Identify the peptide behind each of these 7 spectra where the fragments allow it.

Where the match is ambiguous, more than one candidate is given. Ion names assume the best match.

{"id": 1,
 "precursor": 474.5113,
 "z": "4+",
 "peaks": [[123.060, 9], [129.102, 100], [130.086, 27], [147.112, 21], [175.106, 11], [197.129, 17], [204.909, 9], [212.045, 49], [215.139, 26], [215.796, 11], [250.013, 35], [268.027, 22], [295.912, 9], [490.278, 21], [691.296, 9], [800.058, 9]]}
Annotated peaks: 147.11 (y1 +K); 129.10 (b2(2+) +KK); 130.09 (y1-NH3)
Ranked matches:
1. KKNLMKPTSFINQMSK, probability 60%
2. something unlisted, probability 40%

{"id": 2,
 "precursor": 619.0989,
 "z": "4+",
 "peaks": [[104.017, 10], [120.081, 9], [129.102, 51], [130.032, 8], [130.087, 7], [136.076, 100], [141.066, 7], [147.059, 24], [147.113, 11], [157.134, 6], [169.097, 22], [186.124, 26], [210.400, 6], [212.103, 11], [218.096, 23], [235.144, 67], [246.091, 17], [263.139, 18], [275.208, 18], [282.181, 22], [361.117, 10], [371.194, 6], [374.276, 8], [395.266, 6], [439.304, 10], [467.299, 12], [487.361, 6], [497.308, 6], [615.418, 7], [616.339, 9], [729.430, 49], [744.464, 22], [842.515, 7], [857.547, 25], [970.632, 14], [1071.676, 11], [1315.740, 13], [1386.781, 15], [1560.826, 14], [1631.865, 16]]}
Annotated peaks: 147.11 (y1 +K); 275.21 (y2 +K); 374.28 (y3 +V); 487.36 (y4 +L); 615.42 (y5 +Q); 744.46 (y6 +E); 857.55 (y7 +I); 970.63 (y8 +L); 1071.68 (y9 +T); 1315.74 (y11 +DE); 1386.78 (y12 +A); 1560.83 (y13 +C[+71.0371]); 1631.87 (y14 +A); 263.14 (b2 +YV); 616.34 (b6); 729.43 (b7 +I); 842.52 (b8 +I); 129.10 (y1-H2O); 130.09 (y1-NH3); 235.14 (a2); 169.10 (internal-PA); 186.12 (internal-GK); 218.10 (internal-AC[+71.0371]-CO); 246.09 (internal-AC[+71.0371]); 282.18 (internal-PAI); 361.12 (internal-C[+71.0371]AD); 371.19 (internal-IEQ); 395.27 (internal-PAII); 136.08 (immonium Y)
Ranked matches:
1. YVGKPAIIAC[+71.0371]ADETLIEQLVKK, probability 90%
Protein's organism: Bacillus subtilis

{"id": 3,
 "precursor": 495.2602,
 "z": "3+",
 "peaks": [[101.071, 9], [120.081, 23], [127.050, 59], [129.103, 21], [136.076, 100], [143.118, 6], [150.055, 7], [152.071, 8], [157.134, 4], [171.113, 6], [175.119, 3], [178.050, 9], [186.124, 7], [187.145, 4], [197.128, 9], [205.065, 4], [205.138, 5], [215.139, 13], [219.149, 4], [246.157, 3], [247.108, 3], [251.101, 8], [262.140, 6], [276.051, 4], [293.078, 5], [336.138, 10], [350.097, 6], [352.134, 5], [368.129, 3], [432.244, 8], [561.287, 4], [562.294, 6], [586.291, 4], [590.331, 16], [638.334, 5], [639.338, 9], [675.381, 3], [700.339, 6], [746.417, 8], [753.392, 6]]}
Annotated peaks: 175.12 (y1 +R); 246.16 (y2 +A); 586.29 (y6); 700.34 (y7 +N); 171.11 (b2 +VA); 143.12 (a2)
Ranked matches:
1. VAVLGC[+71.0371]AVNGPGEAR, probability 90%
Protein's organism: Bacillus subtilis

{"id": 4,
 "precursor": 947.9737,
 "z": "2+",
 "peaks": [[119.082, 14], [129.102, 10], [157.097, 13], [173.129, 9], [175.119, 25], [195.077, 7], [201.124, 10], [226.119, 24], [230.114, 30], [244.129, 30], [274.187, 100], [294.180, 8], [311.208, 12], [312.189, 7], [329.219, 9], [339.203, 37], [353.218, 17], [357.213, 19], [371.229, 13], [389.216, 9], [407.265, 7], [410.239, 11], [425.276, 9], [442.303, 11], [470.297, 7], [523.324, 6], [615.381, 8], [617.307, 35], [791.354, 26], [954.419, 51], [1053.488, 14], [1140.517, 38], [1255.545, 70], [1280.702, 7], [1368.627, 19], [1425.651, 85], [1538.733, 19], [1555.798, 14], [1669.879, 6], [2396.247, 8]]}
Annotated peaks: 175.12 (y1 +R); 274.19 (y2 +V); 389.22 (y3 +D); 617.31 (y5 +PM); 791.35 (y6 +C[+71.0371]); 954.42 (y7 +Y); 1053.49 (y8 +V); 1140.52 (y9 +S); 1255.55 (y10 +D); 1368.63 (y11 +I); 1425.65 (y12 +G); 1538.73 (y13 +L); 157.10 (b2 +GV); 244.13 (b3 +S); 357.21 (b4 +L); 470.30 (b5 +L); 226.12 (b3-H2O); 339.20 (b4-H2O); 129.10 (a2); 329.22 (a4); 442.30 (a5); 173.13 (internal-SL-CO); 201.12 (internal-SL); 371.23 (internal-SLLG)
Ranked matches:
1. GVSLLGIDSVYC[+71.0371]PMDVR, probability 90%
Protein's organism: Bacillus subtilis

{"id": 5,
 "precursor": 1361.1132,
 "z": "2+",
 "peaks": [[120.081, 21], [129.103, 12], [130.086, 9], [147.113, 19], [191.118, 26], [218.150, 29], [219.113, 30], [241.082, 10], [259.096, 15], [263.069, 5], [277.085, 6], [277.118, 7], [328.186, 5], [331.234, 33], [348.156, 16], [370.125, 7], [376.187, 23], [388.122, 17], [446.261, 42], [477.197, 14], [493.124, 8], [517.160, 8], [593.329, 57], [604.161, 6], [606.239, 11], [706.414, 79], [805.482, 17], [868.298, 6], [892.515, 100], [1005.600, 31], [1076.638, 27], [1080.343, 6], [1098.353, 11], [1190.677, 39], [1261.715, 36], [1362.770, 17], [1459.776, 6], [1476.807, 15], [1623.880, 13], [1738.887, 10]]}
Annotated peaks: 147.11 (y1 +K); 218.15 (y2 +A); 331.23 (y3 +L); 446.26 (y4 +D); 593.33 (y5 +F); 706.41 (y6 +L); 805.48 (y7 +V); 892.52 (y8 +S); 1005.60 (y9 +I); 1076.64 (y10 +A); 1190.68 (y11 +N); 1261.72 (y12 +A); 1362.77 (y13 +T); 1476.81 (y14 +N); 1623.88 (y15 +F); 1738.89 (y16 +D); 219.11 (b2 +AF); 348.16 (b3 +E); 477.20 (b4 +E); 606.24 (b5 +E); 868.30 (b7 +M[Oxidation]D); 1098.35 (b9 +DD); 129.10 (y1-H2O); 130.09 (y1-NH3); 1459.78 (y14-NH3); 1080.34 (b9-H2O); 191.12 (a2); 263.07 (internal-M[Oxidation]D); 277.09 (internal-EM[Oxidation]); 277.12 (internal-FE); 376.19 (internal-LFD); 493.12 (internal-M[Oxidation]DDD); 120.08 (immonium F)
Ranked matches:
1. AFEEEM[Oxidation]DDDFNTANAISVLFDLAK, probability 99%
Precursor error: -1.7 ppm
Explained intensity: 92%
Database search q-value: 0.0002
Protein's organism: Bacillus subtilis

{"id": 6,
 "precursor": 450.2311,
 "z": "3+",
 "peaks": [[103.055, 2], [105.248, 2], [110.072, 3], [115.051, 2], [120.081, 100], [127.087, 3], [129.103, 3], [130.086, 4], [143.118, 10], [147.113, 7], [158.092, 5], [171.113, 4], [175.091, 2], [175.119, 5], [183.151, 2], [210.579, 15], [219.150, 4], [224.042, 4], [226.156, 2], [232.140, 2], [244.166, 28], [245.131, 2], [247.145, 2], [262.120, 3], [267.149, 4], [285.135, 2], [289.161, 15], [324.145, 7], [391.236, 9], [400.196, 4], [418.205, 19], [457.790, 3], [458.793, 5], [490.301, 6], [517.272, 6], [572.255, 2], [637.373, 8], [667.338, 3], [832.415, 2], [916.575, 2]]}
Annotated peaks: 175.12 (y1 +R); 232.14 (y2 +G); 289.16 (y3 +G); 418.21 (y4 +E); 517.27 (y5 +V); 324.15 (b2 +WH); 572.26 (b4 +FT); 832.42 (b6 +LF); 158.09 (y1-NH3); 400.20 (y4-H2O); 667.34 (b5-H2O); 115.05 (internal-GG); 219.15 (internal-FV-CO); 247.15 (internal-FV); 285.14 (internal-HF); 110.07 (immonium H); 120.08 (immonium F)
Ranked matches:
1. WHFTLFVEGGR, probability 99%
Precursor error: -0.7 ppm
Explained intensity: 59%
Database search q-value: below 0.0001
Protein's organism: Bacillus subtilis

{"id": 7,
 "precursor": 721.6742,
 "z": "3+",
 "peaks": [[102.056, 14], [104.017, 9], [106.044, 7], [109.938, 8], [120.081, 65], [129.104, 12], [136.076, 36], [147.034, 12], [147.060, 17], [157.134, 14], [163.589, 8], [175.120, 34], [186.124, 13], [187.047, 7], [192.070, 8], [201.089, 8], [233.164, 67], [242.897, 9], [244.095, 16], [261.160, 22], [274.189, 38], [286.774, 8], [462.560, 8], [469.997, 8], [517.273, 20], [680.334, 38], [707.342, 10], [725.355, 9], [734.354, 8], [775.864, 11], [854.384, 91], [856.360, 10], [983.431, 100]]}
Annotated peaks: 175.12 (y1 +R); 274.19 (y2 +V); 517.27 (y4 +NE); 680.33 (y5 +Y); 854.38 (y6 +C[+71.0371]); 983.43 (y7 +E); 261.16 (b2 +FI); 725.36 (b6); 707.34 (b6-H2O); 233.16 (a2); 201.09 (internal-AE); 244.10 (internal-EN); 102.06 (immonium E); 120.08 (immonium F); 136.08 (immonium Y)
Ranked matches:
1. FIAETYLENVEC[+71.0371]YNEVR, probability 90%
Protein's organism: Bacillus subtilis

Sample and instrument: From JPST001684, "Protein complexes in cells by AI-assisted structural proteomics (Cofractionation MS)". The sample was prepared from Bacillus subtilis subsp. subtilis str. 168. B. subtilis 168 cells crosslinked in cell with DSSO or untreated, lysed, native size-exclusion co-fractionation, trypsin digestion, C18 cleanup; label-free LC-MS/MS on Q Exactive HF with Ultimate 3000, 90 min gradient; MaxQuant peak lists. Proteins were digested with trypsin.